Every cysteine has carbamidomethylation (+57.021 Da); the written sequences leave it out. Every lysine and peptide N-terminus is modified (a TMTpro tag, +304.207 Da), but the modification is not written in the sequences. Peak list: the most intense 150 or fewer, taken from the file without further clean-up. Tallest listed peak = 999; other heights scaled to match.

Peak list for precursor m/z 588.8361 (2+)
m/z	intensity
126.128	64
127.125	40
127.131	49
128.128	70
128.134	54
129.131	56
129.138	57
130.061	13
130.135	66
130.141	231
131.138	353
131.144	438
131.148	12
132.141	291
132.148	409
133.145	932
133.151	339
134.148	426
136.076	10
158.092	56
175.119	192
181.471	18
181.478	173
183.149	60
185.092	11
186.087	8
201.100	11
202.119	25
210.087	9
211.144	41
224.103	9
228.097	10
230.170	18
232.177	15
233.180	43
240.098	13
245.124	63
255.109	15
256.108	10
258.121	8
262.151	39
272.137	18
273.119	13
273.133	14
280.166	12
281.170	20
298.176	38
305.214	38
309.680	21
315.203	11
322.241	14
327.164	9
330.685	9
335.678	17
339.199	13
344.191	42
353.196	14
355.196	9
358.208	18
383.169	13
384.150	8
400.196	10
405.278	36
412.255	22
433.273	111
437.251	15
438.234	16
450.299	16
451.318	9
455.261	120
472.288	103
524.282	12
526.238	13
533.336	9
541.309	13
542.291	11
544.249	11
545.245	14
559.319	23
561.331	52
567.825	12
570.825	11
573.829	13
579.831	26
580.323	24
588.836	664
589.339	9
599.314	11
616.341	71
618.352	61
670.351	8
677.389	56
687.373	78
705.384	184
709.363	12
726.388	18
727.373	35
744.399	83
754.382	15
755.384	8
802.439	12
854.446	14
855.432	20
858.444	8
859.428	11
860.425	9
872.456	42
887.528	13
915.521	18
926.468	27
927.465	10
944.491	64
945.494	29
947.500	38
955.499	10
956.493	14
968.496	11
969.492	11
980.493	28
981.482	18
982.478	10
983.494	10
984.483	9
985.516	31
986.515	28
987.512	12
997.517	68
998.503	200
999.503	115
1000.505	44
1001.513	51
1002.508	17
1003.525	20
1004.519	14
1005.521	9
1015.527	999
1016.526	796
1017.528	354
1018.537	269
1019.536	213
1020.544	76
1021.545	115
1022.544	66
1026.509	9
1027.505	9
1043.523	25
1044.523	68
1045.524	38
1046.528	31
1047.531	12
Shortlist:
- QQGSPLSR, almost certain, 99%
Molecular formula: C43[13C]7H86N14[15N]2O16
Error: -0.6 ppm
Share of listed intensity explained: 55%
Cleavages seen: 7 of 7
Protein: ARF GTPase-activating protein GIT2 (Git2, Q9JLQ2)
Position in protein: 356-363
Species: Mus musculus
Observed mass: 1175.658 Da
Order not fixed by the main ion series: none
Labelled peaks: 126.128 = reporter ion, 127.125 = reporter ion, 127.131 = reporter ion, 128.128 = reporter ion, 128.134 = reporter ion, 129.131 = reporter ion, 129.138 = reporter ion, 130.135 = reporter ion, 130.141 = reporter ion, 131.138 = reporter ion, 131.144 = reporter ion, 131.148 = reporter ion, 132.141 = reporter ion, 132.148 = reporter ion, 133.145 = reporter ion, 133.151 = reporter ion, 134.148 = reporter ion, 158.092 = y1-NH3, 175.119 = y1, 245.124 = y2-NH3, 255.109 = internal QGS-H2O, 262.151 = y2, 273.119 = internal QGS, 280.166 = y5 2+, 298.176 = internal SPL, 305.214 = whole tag, 355.196 = internal GSPL, 358.208 = y3-NH3, 405.278 = a1, 433.273 = b1, 455.261 = y4-NH3, 472.288 = y4, 533.336 = a2, 541.309 = y5-H2O, 542.291 = y5-NH3, 559.319 = y5, 561.331 = b2, 579.831 = prec-H2O 2+, 580.323 = prec-NH3 2+, 588.836 = prec 2+, 589.339 = prec 2+ M+1, 599.314 = y6-NH3, 616.341 = y6, 618.352 = b3, 677.389 = a4, 687.373 = b4-H2O, 705.384 = b4, 726.388 = y7-H2O, 727.373 = y7-NH3, 744.399 = y7, 802.439 = b5, 887.528 = a6, 915.521 = b6

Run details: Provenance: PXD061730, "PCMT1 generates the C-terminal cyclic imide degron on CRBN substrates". The study's record names Homo sapiens and Mus musculus. Proteolysis: trypsin. Spectra were acquired by HCD fragmentation; the instrument was Orbitrap Eclipse.